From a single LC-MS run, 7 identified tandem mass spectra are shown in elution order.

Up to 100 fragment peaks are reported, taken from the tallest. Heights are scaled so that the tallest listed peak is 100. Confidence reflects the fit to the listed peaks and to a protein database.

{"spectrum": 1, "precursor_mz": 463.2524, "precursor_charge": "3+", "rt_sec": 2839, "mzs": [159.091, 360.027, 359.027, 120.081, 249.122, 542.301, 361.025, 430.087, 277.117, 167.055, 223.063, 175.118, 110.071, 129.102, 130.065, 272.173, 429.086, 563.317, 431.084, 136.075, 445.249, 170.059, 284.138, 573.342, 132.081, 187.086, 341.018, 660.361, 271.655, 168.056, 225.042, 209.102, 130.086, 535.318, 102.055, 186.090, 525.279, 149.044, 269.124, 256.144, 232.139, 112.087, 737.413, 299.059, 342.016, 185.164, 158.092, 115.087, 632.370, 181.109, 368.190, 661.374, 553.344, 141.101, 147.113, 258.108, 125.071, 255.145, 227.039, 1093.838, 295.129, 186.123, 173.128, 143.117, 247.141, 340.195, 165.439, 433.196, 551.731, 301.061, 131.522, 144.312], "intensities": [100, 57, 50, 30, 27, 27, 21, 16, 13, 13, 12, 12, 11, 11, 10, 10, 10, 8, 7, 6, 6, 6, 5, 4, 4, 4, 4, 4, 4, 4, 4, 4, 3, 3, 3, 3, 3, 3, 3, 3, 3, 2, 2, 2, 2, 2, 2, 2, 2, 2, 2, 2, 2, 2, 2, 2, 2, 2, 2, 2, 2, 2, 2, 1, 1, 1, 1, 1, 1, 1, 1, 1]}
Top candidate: KLTGYPWPGNVR (90%)
Monoisotopic mass: 1386.7408 Da
Mass error: -3.9 ppm
Protein's organism: Nitrospira moscoviensis
Observed mass: 1386.735 Da
What each peak is: 112.087 is imm(R-NH3), 136.075 is imm(Y), 158.092 is y1-NH3+, 159.091 is imm(W), 175.118 is y1+, 269.124 is int PGN, 271.655 is y5++, 368.190 is int PGNV, 445.249 is y4+, 525.279 is y5-NH3+, 535.318 is a5+, 542.301 is y5+, 563.317 is b5+

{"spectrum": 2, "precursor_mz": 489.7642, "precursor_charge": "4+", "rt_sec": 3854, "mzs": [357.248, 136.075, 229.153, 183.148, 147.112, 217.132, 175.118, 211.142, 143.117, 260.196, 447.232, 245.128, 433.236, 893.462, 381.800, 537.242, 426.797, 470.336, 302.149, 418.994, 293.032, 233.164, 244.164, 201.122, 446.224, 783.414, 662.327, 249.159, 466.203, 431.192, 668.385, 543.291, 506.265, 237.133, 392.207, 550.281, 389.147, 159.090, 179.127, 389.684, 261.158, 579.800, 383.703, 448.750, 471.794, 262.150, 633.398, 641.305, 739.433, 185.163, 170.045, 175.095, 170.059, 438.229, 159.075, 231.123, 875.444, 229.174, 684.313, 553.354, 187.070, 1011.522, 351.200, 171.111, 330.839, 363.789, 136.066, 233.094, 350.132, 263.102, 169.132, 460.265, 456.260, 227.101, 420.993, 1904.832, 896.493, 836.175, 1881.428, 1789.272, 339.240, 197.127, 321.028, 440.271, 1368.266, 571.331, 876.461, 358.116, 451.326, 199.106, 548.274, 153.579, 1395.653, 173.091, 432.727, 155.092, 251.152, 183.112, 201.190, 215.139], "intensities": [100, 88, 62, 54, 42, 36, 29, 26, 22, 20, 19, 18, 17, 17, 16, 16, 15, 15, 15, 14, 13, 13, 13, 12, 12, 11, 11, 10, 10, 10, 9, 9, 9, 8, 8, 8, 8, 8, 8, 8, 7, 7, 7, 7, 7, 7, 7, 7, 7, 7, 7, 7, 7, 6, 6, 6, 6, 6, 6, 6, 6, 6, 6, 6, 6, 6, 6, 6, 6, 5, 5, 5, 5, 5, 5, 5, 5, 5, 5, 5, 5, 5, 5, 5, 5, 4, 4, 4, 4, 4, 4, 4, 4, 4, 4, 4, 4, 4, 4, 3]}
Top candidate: YDKHHLVPFGEYIPLK (90%)
Monoisotopic mass: 1955.0305 Da
Mass error: -1.4 ppm
Protein's organism: Nitrospira moscoviensis
Observed mass: 1955.028 Da
What each peak is: 136.075 is imm(Y), 147.112 is y1+, 179.127 is y3++, 260.196 is y2+, 302.149 is int PFG, 330.839 is b8+++, 339.240 is y3-H2O+, 350.132 is int GEY, 357.248 is y3+, 431.192 is int PFGE, 438.229 is b7-H2O++, 447.232 is b7++, 470.336 is y4+, 633.398 is y5+, 662.327 is b11++, 875.444 is b7-H2O+, 893.462 is b7+

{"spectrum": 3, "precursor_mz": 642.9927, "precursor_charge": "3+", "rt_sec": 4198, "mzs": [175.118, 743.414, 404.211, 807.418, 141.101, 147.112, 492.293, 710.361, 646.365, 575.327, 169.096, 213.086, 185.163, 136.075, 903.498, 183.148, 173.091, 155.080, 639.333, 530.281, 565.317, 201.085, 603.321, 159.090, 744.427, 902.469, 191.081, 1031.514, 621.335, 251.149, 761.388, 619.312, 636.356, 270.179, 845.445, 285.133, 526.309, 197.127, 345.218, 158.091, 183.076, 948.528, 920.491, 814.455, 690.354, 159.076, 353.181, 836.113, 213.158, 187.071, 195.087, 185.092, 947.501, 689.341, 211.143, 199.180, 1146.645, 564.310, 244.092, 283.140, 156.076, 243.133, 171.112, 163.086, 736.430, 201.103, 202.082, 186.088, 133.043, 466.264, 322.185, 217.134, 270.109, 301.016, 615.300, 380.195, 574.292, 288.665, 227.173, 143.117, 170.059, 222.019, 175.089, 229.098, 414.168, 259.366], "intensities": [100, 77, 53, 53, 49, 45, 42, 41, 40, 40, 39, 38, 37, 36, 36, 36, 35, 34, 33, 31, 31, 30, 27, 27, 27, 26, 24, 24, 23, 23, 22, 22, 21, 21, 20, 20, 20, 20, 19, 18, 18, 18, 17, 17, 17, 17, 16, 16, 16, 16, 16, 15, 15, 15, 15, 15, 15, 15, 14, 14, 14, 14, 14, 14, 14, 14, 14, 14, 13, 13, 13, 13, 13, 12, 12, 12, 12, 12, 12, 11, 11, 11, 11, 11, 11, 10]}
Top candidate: EAVALHLEGEAPAM[Oxidation]FGLR (99%)
Monoisotopic mass: 1925.9669 Da
Mass error: -5.5 ppm
Protein's organism: Nitrospira moscoviensis
Observed mass: 1925.956 Da
What each peak is: 158.091 is y1-NH3+, 173.091 is a2+, 175.118 is y1+, 183.076 is b2-H2O+, 201.085 is b2+, 322.185 is int ALH, 345.218 is y3+, 353.181 is b4-H2O+, 380.195 is int HLE, 404.211 is y7++, 466.264 is b5-H2O+, 492.293 is y4+, 575.327 is y5-CH4SO+, 603.321 is b6-H2O+, 621.335 is b6+, 639.333 is y5+, 646.365 is y6-CH4SO+, 710.361 is y6+, 743.414 is y7-CH4SO+, 807.418 is y7+, 814.455 is y8-CH4SO+, 845.445 is b8-H2O+, 902.469 is b9-H2O+, 920.491 is b9+, 1031.514 is b10-H2O+

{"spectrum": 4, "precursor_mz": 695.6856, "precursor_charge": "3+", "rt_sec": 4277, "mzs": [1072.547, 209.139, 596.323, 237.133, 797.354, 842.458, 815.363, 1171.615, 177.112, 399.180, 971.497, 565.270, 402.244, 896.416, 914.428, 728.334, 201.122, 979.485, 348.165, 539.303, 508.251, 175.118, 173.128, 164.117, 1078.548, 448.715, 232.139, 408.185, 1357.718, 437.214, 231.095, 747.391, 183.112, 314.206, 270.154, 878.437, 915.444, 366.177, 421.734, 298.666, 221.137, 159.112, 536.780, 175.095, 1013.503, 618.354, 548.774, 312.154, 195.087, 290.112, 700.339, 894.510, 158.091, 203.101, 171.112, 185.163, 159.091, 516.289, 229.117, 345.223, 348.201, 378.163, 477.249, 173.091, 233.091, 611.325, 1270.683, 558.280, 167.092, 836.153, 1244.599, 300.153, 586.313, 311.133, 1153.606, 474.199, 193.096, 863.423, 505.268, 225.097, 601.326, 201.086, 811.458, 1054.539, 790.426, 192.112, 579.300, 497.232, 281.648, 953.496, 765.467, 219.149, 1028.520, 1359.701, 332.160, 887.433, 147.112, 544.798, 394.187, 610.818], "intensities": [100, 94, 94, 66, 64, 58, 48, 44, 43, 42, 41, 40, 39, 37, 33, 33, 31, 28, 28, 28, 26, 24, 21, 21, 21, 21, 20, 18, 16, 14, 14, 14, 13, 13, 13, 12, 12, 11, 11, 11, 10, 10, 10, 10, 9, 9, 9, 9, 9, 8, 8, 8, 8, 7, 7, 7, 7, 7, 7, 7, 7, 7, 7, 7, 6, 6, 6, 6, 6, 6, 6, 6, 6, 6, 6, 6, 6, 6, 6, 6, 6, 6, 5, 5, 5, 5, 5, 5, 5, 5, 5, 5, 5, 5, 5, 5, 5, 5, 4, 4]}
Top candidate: HVEAAGYSVVTEFVGHGIGR (99%)
Monoisotopic mass: 2084.0439 Da
Mass error: -4.3 ppm
Protein's organism: Nitrospira moscoviensis
Observed mass: 2084.035 Da
What each peak is: 158.091 is y1-NH3+, 167.092 is int GH-CO, 171.112 is int GI, 173.091 is int EA-CO, 173.128 is int VT-CO, 175.118 is y1+, 183.112 is int VT-H2O, 195.087 is int GH, 201.086 is int EA, 201.122 is int VT, 203.101 is int TE-CO, 209.139 is a2+, 229.117 is int VE, 231.095 is int TE, 232.139 is y2+, 237.133 is b2+, 270.154 is y5++, 298.666 is y6++, 300.153 is int VEA, 345.223 is y3+, 348.165 is b3-H2O+, 348.201 is y7++, 366.177 is b3+, 378.163 is int TEF, 399.180 is b8-H2O++, 402.244 is y4+, 408.185 is b8++, 421.734 is y8++, 437.214 is b4+, 448.715 is b9-H2O++, 477.249 is y9-H2O++, 508.251 is b5+, 536.780 is y10++, 539.303 is y5+, 548.774 is b11-H2O++, 565.270 is b6+, 579.300 is y6-NH3+, 586.313 is y11++, 596.323 is y6+, 700.339 is a7+, 728.334 is b7+, 797.354 is b8-H2O+, 815.363 is b8+, 842.458 is y8+, 896.416 is b9-H2O+, 914.428 is b9+, 953.496 is y9-H2O+, 971.497 is y9+, 1013.503 is b10+, 1054.539 is y10-H2O+, 1072.547 is y10+, 1153.606 is y11-H2O+, 1171.615 is y11+, 1270.683 is y12+, 1357.718 is y13+

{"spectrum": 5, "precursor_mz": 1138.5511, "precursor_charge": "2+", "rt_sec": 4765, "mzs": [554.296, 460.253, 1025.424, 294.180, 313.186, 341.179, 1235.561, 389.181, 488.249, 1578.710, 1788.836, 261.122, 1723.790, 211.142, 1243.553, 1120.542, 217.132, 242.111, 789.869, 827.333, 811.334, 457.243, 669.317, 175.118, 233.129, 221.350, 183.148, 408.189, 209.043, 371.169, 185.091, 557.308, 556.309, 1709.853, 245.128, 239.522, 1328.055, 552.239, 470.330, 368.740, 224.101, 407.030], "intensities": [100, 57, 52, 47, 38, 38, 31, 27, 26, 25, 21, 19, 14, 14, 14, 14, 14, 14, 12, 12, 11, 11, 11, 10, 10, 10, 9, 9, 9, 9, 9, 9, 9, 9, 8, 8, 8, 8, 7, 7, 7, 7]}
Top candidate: FPSGVPIPTHTDQMVDPYFK (90%)
Monoisotopic mass: 2275.0983 Da
Mass error: -4.7 ppm
Protein's organism: Nitrospira moscoviensis
Observed mass: 2275.088 Da
What each peak is: 183.148 is int PI-CO, 185.091 is int PS, 211.142 is int PI, 217.132 is a2+, 224.101 is int PSG-H2O, 233.129 is int PY-CO, 242.111 is int PSG, 245.128 is b2+, 261.122 is int PY, 294.180 is y2+, 341.179 is int PSGV, 371.169 is b4-H2O+, 389.181 is b4+, 408.189 is int PYF, 457.243 is y3+, 460.253 is a5+, 488.249 is b5+, 552.239 is int PTHTD, 554.296 is y4+, 669.317 is y5+, 789.869 is y13++, 1243.553 is y10+, 1578.710 is y13+, 1788.836 is y15+

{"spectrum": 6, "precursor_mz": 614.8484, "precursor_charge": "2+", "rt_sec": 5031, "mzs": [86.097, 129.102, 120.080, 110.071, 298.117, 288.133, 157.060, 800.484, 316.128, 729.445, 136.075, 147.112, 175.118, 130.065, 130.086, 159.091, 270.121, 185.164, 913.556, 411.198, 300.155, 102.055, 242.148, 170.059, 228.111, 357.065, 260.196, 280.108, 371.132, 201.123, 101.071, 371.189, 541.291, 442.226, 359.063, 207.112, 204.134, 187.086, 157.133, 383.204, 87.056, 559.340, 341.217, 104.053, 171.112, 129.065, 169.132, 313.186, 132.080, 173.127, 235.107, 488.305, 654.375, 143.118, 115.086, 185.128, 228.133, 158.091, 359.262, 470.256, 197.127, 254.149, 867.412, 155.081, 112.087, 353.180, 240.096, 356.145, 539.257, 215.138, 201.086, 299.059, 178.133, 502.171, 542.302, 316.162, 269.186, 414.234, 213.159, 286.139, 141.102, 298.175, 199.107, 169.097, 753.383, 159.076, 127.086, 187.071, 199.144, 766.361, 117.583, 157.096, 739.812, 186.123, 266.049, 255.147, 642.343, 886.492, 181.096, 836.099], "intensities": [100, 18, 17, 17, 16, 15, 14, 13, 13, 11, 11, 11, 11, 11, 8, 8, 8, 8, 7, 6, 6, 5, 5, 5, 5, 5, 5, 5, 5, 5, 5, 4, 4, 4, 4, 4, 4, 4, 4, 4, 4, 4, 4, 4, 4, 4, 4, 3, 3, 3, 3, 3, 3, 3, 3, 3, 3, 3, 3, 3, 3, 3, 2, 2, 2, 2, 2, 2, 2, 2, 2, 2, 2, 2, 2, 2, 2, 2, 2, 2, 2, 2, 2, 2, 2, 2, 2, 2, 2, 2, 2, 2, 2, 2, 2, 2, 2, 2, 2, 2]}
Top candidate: EWIAGLAEVIK (99%)
Monoisotopic mass: 1227.6863 Da
Mass error: -3.3 ppm
Protein's organism: Nitrospira moscoviensis
Observed mass: 1227.682 Da
What each peak is: 86.097 is imm(L/I), 101.071 is int AG-CO, 102.055 is a1+, 129.065 is int AG, 129.102 is y1-H2O+, 130.086 is y1-NH3+, 143.118 is int GL-CO, 147.112 is y1+, 157.133 is int IA-CO, 159.091 is imm(W), 171.112 is int GL, 185.128 is int IA, 185.164 is int VI-CO, 201.086 is int AE, 213.159 is int VI, 242.148 is int IAG, 260.196 is y2+, 288.133 is a2+, 298.117 is b2-H2O+, 300.155 is int AEV, 313.186 is int AGLA, 316.128 is b2+, 359.262 is y3+, 371.189 is int GLAE, 411.198 is b3-H2O+, 488.305 is y4+, 539.257 is b5-H2O+, 559.340 is y5+, 729.445 is y7+, 800.484 is y8+, 913.556 is y9+

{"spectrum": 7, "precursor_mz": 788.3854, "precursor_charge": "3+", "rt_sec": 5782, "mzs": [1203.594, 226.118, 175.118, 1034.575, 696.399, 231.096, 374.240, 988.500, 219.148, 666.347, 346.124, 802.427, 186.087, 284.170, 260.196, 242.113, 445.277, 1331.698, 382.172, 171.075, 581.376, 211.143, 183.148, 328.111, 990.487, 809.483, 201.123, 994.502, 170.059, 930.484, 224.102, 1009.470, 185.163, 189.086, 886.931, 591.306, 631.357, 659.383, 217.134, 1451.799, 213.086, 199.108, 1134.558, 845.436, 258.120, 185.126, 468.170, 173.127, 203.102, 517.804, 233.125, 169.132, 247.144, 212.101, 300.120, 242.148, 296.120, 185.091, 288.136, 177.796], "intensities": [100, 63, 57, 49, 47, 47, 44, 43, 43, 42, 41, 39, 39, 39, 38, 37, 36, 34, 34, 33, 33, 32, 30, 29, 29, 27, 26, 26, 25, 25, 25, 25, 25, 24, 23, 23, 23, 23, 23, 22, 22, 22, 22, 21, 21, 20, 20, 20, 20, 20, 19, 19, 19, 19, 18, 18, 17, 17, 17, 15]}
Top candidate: ASTEDAWASLKGGVEETWANLK (90%)
Monoisotopic mass: 2362.1441 Da
Mass error: -4.1 ppm
Protein's organism: Nitrospira moscoviensis
Observed mass: 2362.134 Da
What each peak is: 242.113 is b3-H2O+, 260.196 is y2+, 328.111 is int TED-H2O, 346.124 is int TED, 374.240 is y3+, 445.277 is y4+, 631.357 is y5+, 666.347 is y12++, 930.484 is y17++, 990.487 is y8+, 1203.594 is y11+, 1331.698 is y12+

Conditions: Sample origin: Nitrospira moscoviensis. Experimental condition: run type: fraction series; strain: M-1; genome: NZ_CP011801.1; material: cells; medium: NOB mineral salts medium with nitrite; setting: membrane bioreactor, steady state; extract: soluble protein fraction, high pH reversed-phase fractionated; fraction: high pH fraction 6. Digestion enzyme: trypsin. Recorded on Q Exactive.